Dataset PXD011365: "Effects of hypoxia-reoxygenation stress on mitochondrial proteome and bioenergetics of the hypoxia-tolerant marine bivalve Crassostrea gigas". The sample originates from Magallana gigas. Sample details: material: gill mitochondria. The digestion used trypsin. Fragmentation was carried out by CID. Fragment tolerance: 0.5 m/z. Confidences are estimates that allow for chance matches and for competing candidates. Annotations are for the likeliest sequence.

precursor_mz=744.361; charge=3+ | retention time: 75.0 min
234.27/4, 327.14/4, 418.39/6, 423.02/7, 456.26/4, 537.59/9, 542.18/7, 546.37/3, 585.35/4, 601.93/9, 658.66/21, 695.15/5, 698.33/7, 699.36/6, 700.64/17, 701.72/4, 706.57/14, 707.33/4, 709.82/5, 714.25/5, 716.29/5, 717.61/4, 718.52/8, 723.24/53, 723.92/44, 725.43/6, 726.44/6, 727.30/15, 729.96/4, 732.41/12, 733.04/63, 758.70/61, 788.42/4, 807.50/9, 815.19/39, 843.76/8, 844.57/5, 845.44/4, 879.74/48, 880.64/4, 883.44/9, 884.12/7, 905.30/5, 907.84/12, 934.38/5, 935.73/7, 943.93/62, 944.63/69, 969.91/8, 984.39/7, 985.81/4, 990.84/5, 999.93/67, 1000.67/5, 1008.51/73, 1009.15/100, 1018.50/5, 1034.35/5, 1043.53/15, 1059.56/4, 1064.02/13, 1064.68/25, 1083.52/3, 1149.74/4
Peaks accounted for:
537.59,y9++
601.93,y10++ +E
658.66,y11++ +L
723.24,y12++ +E
758.70,y13++ +A
815.19,y14++ +I
879.74,y15++ +E
943.93,y16++ +E
1008.51,y17++ +E
706.57,y18+++ +T
716.29,b6
327.14,b3-H2O
456.26,b4-H2O
698.33,b6-H2O
969.91,b17-NH3++ or b17-H2O++
Best match: NTEEEIAELENDIRGIEEK (confident, 99%)
Calculated monoisotopic mass: 2230.0601 Da | Bonds covered: 10 of 18